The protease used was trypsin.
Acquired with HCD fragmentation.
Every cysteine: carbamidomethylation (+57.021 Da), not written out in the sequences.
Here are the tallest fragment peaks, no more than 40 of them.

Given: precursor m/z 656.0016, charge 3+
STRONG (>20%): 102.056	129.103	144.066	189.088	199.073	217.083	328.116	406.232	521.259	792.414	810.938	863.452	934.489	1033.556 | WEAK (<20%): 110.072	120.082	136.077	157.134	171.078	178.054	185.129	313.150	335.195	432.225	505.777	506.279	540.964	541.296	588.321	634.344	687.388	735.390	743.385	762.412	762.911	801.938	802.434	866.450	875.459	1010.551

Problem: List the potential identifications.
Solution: DTEPTNFKVAAGTLDASTK
Est. probability: 99%

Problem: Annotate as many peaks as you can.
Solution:
102.06  immonium E
120.08  immonium F
129.10  y1-H2O
189.09  a2
199.07  b2-H2O
217.08  b2
313.15  PTN internal
328.12  b3-H2O
335.20  y3
406.23  y4
432.23  y9 2+
521.26  y5
540.96  y16 3+
541.30  y16 3+ isotope
588.32  PTNFK internal
634.34  y6
687.39  PTNFKV internal
735.39  y7
762.41  y15 2+
762.91  y15 2+ isotope
792.41  y8
801.94  y16-H2O 2+
802.43  y16-H2O 2+ isotope
810.94  y16 2+
863.45  y9
866.45  y17-H2O 2+
875.46  y17 2+
934.49  y10
1033.56  y11